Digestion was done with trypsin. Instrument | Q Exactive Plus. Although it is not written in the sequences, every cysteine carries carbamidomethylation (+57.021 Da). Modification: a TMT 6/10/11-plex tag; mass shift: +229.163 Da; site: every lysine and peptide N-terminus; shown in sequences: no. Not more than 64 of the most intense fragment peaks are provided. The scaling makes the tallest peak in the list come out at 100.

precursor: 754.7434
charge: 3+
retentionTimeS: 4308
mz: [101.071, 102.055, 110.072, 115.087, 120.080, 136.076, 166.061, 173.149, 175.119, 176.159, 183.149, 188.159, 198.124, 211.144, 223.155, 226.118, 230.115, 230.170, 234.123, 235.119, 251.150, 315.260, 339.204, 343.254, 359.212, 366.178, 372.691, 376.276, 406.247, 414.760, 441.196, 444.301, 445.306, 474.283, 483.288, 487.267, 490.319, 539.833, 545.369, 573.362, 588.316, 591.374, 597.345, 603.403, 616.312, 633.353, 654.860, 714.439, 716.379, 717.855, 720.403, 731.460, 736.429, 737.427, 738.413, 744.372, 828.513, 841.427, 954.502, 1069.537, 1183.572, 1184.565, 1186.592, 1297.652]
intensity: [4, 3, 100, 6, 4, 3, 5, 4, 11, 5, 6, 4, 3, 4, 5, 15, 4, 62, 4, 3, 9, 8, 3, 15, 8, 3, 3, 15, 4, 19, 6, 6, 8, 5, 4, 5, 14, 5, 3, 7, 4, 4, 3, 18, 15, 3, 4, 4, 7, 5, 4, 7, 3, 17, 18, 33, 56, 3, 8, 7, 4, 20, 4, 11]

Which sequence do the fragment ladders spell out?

Charge 3+ and m/z 754.7434 put the neutral mass of the precursor at 2261.208 Da.

Reading the y ions from the C-terminus, with water plus a proton (19.018) as the start:
y1 376.276: +357.258 = K(+229.16)
y2 490.319: +114.043 = N
y3 603.403: +113.084 = L/I
y4 731.460: +128.057 = Q
y5 828.513: +97.053 = P
Intact peptide (MH+) less the final y ion: 1433.70 = an unread stretch

Series: b; read from: N-terminus; start: a proton (1.007):
b1 359.212: +358.205 = E with the terminal +229.16
b2 487.267: +128.055 = Q
b3 616.312: +129.045 = E
b4 744.372: +128.060 = Q
b5 841.427: +97.055 = P
b6 954.502: +113.075 = L/I
b7 1069.537: +115.035 = a mass that would fit D
b8 1184.565: +115.028 = D
b9 1297.652: +113.087 = L/I

Given the precursor mass, the b ion at 1297.652 and the y ion at 828.513 break bonds that are 137.06 apart: H

That gives EQEQPL<gap 115.035>DLHPQLNK; these steps do not settle the rest. Each L may be isoleucine.

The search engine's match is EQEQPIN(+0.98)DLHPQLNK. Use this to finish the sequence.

The gap of 115.035 is N(+0.98), calculated 115.027.
Total: 2261.206 Da calculated, 2261.208 Da from the precursor.

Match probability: 99%
Labelled peaks: 101.071 (imm Q); 102.055 (imm E); 110.072 (imm H); 183.149 (internal-PI-CO); 198.124 (internal-QP-CO); 211.144 (internal-PI); 223.155 (internal-LH-CO); 226.118 (internal-QP); 230.170 (cleaved tag); 235.119 (internal-HP); 251.150 (internal-LH); 339.204 (internal-QPI); 359.212 (b1); 366.178 (internal-DLH); 376.276 (y1); 406.247 (y5-NH3^2); 414.760 (y5^2); 441.196 (internal-PIN(+0.98)D); 483.288 (y6^2); 487.267 (b2); 490.319 (y2); 539.833 (y7^2); 588.316 (a3); 597.345 (y8^2); 603.403 (y3); 616.312 (b3); 654.860 (y9^2); 714.439 (y4-NH3); 716.379 (a4); 717.855 (b10^2); 731.460 (y4); 744.372 (b4); 828.513 (y5); 841.427 (b5); 954.502 (b6); 1069.537 (b7); 1184.565 (b8); 1297.652 (b9)